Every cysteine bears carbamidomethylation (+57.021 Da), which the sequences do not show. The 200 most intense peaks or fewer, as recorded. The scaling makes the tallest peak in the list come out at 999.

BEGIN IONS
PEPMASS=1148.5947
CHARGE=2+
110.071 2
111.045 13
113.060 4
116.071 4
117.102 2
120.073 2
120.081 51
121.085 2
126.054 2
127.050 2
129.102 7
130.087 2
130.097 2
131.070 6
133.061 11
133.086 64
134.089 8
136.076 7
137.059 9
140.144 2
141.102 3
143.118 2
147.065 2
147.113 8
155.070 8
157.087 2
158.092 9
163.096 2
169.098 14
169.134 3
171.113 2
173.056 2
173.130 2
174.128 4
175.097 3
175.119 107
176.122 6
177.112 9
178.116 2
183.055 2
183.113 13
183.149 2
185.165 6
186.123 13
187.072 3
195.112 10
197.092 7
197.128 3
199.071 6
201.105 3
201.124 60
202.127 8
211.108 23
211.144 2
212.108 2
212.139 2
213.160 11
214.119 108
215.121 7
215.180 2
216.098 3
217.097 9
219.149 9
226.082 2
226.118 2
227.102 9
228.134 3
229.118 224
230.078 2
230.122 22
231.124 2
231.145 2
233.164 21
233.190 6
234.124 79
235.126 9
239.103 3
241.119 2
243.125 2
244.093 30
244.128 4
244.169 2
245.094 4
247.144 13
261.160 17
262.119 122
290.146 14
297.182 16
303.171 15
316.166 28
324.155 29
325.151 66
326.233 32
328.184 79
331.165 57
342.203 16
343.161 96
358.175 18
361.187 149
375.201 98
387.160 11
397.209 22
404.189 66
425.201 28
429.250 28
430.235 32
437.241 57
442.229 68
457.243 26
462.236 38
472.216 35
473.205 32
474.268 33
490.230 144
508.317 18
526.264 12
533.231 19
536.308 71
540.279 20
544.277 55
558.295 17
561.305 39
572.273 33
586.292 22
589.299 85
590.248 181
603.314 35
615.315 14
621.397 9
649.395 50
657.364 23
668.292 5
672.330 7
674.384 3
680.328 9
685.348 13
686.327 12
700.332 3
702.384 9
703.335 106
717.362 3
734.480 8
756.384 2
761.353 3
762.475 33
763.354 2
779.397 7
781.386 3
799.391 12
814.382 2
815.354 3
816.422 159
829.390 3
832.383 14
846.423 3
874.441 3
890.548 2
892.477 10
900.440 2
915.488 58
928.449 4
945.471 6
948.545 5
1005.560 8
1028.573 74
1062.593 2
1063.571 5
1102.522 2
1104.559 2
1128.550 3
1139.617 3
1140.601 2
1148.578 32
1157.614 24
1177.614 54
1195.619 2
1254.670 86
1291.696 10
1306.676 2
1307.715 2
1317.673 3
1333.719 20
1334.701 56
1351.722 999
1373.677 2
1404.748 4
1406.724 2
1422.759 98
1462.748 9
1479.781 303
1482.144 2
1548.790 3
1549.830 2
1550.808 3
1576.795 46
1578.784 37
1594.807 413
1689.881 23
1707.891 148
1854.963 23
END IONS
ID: VEVNFIN(+0.98)GAPPELVLLGENDR (prob. 0.99)
Precursor error: +0.1 ppm
Bond coverage: 19 of 20
From protein: Selenoprotein M (LOC118266890, A0A9R0EI50)
Protein positions: 56-76
Observed mass: 2295.175 Da
Labelled peaks: 120.08: immonium F, 121.09: immonium F isotope, 141.10: int. AP-28, 143.12: int. LG-28, 158.09: y1-17, 169.10: int. AP, 171.11: int. LG, 173.06: int. N(+0.98)G, 175.12: y1, 176.12: y1 isotope, 185.17: int. LV-28, 186.12: int. VN-28, 187.07: int. GE, 195.11: int. PP, 201.12: a2, 202.13: a2 isotope, 211.11: b2-18, 213.16: int. LV, 214.12: int. VN, 215.12: int. VN isotope, 216.10: int. EN-28, 226.08: int. EN-18, 226.12: int. GAP, 227.10: int. PE, 229.12: b2, 230.08: int. ND, 230.12: b2 isotope, 231.12: b2 2nd isotope, 233.16: int. FI-28, 234.12: int. NF-28, 235.13: int. NF-28 isotope, 244.09: int. EN, 245.09: int. EN isotope, 261.16: int. FI, 262.12: int. NF, 290.15: y2, 324.16: int. PPE, 325.15: int. EVN-18, 328.18: b3, 342.20: int. ELV, 343.16: int. EVN, 361.19: int. VNF, 375.20: int. NFI, 387.16: y3-17, 404.19: y3, 425.20: b4-17, 437.24: int. PPEL, 442.23: b4, 474.27: int. VNFI, 490.23: int. EVNF, 533.23: y4, 536.31: int. PPELV, 561.31: a5, 572.27: b5-17, 589.30: b5, 590.25: y5, 649.40: int. PPELVL, 674.38: a6, 702.38: b6, 703.34: y6, 799.39: b7-18, 816.42: y7, 915.49: y8, 928.45: b9-17, 945.47: b9, 1028.57: y9, 1157.61: y10, 1254.67: y11, 1333.72: y12-18, 1334.70: y12-17, 1351.72: y12, 1404.75: y13-18, 1422.76: y13, 1462.75: b14-18, 1479.78: y14, 1594.81: y15, 1707.89: y16, 1854.96: y17

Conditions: The study covers Spodoptera frugiperda and Trichoplusia ni. Recorded for this sample: strain: Sf21; material: cells; extract: tryptic peptides, high pH reversed-phase prefractionated; method: MaxQuant Andromeda peak list, HCD FTMS. The protease used was trypsin. Note that fragments of known charge are reported as if singly charged.